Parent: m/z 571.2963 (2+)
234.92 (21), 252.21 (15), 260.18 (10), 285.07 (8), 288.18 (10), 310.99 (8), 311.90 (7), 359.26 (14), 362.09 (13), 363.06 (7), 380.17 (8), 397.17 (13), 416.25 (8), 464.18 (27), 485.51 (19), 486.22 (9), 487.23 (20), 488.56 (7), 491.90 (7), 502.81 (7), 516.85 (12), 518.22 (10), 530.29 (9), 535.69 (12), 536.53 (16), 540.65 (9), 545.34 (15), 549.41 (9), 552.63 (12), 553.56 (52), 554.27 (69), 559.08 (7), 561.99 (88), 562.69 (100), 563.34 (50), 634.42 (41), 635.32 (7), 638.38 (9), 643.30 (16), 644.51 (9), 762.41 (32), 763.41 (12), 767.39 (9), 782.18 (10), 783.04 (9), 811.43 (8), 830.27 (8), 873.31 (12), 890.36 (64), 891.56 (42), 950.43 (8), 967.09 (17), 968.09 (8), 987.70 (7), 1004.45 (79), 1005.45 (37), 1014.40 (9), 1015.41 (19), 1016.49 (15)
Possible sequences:
- HNQQFQALR: near certain, 99%
Mods: none
Molecular formula: C49H76N18O14
Monoisotopic mass: 1140.5788 Da
Mass error: -0.7 ppm
Matched intensity: 44%
From protein: Ubiquitin receptor RAD23 (Os02g0179300, Q0E3E1)
Organism: Oryza sativa
Measured neutral mass: 1140.578 Da
Fragment assignments: {"b2-NH3": 234.92, "b2": 252.21, "y2": 288.18, "y3": 359.26, "b3-H2O": 362.09, "b3": 380.17, "y4": 487.23, "y8++": 502.81, "p-H2O++": 562.69, "y5": 634.42, "y5 13C": 635.32, "y6": 762.41, "y6 13C": 763.41, "y7": 890.36, "y7 13C": 891.56, "b8-NH3": 950.43, "y8": 1004.45, "y8 13C": 1005.45}

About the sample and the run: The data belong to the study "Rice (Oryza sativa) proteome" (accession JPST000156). The origin of the sample is Oryza sativa. The protease used was trypsin. Recorded on LTQ Orbitrap. Low-resolution MS/MS; allow 0.5 m/z on fragment masses.